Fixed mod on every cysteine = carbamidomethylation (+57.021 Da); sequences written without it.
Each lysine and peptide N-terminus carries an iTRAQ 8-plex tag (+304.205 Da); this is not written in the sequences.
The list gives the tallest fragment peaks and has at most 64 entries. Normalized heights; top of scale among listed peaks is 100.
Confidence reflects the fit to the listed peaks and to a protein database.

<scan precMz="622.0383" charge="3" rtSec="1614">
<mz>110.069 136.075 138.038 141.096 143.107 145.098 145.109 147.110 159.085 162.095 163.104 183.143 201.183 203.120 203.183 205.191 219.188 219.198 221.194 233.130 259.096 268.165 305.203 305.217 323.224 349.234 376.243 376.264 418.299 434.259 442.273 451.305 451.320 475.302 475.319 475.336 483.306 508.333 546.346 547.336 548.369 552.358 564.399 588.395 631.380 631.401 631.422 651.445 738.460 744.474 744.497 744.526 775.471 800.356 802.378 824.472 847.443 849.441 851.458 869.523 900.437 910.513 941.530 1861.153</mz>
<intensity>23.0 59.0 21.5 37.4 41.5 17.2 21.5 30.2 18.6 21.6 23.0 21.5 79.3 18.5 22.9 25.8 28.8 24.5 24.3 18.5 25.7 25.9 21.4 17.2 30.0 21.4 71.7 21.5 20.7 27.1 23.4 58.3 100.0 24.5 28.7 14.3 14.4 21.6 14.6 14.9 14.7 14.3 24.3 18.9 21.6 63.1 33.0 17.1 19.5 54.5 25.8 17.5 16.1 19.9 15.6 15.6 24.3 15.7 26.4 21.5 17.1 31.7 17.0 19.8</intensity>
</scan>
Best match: AVVGLPLGDSSLK (0.99)
Elemental formula: C70[13C]14H146N20[15N]2O24
Calculated mass: 1863.1291 Da
Precursor mass error: -19.3 ppm
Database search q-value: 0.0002
Order not fixed by the main ion series: V3-G4, P6-L7, G8-D9
Fragment matches:
451.320 → y1
564.399 → y2
651.445 → y3
738.460 → y4
910.513 → y6
376.243 → b1
475.319 → b2
631.401 → b4
744.497 → b5
268.165 → int. GLP

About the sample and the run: In terms of species, the sample is from Arachis hypogaea. Experimental condition: run type: fraction series; material: shell; extract: high-pH reversed-phase peptide fraction; itraq channels: mixed treatment conditions. The digestion used trypsin. Data acquired on TripleTOF 5600.